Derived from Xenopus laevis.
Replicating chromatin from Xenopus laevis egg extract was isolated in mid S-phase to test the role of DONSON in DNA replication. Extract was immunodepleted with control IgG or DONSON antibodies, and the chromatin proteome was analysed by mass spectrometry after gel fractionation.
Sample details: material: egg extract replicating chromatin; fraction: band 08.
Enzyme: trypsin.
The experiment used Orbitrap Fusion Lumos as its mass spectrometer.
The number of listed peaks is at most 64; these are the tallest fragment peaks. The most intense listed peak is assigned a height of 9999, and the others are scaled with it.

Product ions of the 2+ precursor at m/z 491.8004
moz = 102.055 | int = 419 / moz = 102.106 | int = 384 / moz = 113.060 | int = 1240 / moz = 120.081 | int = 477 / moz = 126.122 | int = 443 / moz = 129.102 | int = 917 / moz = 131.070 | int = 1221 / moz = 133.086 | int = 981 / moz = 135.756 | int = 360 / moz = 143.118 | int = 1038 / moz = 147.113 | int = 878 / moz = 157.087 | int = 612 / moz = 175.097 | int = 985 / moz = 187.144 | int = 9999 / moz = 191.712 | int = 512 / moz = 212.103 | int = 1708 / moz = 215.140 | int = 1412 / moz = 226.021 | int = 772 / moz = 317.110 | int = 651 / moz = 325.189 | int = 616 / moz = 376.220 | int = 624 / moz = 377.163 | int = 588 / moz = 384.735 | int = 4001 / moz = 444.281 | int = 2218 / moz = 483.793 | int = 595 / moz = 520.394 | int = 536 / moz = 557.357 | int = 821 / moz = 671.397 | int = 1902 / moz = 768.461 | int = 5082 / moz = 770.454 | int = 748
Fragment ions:
m/z 187.144: a2
m/z 768.461: y7
m/z 384.735: y7++
m/z 444.281: y4
m/z 671.397: y6
m/z 212.103: int. PN
m/z 215.140: b2
m/z 129.102: y1-H2O
m/z 147.113: y1
m/z 557.357: y5
m/z 376.220: y7-NH3++
m/z 325.189: int. IPN
Best match: TIPNLPSIK
Conf.: 0.99
Calculated mass: 981.5859 Da; Precursor mass error: +0.4 ppm; Bond coverage: 5 of 8; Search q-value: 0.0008; Protein: Nuclear pore complex protein Nup50 (nup50.S, Q6DCU3); Protein positions: 208-216; Protein's organism: Xenopus laevis; Neutral mass: 981.586 Da